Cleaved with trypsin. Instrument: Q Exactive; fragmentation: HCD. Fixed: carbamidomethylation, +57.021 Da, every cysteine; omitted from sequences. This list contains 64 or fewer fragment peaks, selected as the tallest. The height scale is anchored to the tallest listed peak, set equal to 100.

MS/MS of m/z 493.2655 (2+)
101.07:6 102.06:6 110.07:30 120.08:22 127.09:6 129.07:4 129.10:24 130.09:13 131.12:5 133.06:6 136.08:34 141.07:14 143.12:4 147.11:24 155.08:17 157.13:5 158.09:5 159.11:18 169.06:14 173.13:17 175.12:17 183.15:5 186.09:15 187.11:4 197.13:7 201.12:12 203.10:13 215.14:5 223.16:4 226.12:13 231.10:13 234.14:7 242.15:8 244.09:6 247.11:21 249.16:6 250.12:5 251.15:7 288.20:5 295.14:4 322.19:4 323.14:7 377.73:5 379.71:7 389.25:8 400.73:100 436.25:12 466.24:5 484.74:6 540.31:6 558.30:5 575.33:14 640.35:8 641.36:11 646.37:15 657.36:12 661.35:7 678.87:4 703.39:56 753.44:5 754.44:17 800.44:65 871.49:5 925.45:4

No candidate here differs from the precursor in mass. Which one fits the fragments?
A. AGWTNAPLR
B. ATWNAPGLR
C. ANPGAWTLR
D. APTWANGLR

C. How many b and y ions does each candidate match? 3 for A, 2 for B, 9 for C and 2 for D.

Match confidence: 99%
Identified fragments:
y7++: 400.73
y7: 800.44
y6: 703.39
y1: 175.12
y5: 646.37
b2: 186.09
y4: 575.33
b2-NH3: 169.06
internal PGA: 226.12
y3: 389.25
b4-NH3: 323.14
a2: 158.09
y4-NH3: 558.30
y2: 288.20